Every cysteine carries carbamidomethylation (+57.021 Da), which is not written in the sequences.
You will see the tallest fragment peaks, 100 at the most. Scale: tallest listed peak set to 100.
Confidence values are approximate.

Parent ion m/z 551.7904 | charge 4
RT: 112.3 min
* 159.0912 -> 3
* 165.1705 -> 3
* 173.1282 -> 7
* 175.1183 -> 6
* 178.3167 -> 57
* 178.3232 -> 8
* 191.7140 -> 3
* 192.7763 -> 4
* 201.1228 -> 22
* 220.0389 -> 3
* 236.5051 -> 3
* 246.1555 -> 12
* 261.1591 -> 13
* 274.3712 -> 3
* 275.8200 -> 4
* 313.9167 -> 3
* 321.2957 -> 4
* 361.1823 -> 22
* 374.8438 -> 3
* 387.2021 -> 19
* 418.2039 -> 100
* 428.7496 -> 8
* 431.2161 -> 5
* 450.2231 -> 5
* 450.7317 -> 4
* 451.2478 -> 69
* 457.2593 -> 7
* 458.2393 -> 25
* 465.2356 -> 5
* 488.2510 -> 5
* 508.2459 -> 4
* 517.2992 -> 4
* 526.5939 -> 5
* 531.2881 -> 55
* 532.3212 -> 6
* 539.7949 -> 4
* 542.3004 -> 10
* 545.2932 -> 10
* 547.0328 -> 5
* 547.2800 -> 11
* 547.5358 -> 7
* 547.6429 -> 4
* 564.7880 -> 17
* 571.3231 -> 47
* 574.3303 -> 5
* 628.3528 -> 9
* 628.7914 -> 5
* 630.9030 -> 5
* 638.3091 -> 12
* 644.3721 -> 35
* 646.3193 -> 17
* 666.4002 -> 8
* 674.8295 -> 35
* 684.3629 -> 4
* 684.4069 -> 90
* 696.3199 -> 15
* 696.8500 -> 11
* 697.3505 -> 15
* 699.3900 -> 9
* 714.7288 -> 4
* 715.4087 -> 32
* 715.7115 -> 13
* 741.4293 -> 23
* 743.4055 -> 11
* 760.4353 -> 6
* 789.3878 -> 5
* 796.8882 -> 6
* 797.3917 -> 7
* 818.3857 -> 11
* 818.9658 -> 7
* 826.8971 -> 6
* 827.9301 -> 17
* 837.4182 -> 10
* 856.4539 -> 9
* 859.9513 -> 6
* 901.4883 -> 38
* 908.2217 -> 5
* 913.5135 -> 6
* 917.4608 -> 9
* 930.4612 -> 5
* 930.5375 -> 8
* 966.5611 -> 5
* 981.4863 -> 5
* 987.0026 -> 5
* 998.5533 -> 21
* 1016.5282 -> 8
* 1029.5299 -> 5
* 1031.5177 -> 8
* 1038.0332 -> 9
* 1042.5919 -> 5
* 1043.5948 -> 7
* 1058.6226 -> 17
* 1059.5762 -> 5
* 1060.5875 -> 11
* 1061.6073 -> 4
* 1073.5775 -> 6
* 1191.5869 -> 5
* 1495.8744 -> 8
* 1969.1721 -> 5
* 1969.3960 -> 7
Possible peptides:
- KSIWLDLGYIDYHPDQIK (99%)
Calculated monoisotopic mass: 2203.1314 Da
Precursor mass error: +0.5 ppm
Explained intensity: 19%
Bonds covered: 13 of 17
Observed mass: 2203.132 Da
Residues whose order the peaks leave open: K1-S2, L5-D6, Y12-P14
Ion assignments:
Imm-W	159.09
b7(2+)	428.75
y10(3+)	431.22
y11(3+)	450.22
y7(2+)	450.73
b8(2+)	457.26
y8(2+)	508.25
c4	532.32
precursor-NH3(4+)	547.54
y9(2+)	564.79
z10(2+)	638.31
y10(2+)	646.32
y11(2+)	674.83
a6	715.41
b6	743.41
c6	760.44
z14(2+)	837.42
c14(2+)	859.95
b8	913.51
c15(2+)	917.46
z15(2+)	930.46
c8	930.54
c16(2+)	981.49
z16(2+)	987.00
c17(2+)	1038.03

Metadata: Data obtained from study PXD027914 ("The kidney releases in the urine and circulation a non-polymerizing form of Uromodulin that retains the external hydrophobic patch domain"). Sample conditions: organism: Homo sapiens; method: Orbitrap Fusion Lumos, trypsin digest, EThcD. Protease for the digest: trypsin. Fragmentation was carried out by EThcD.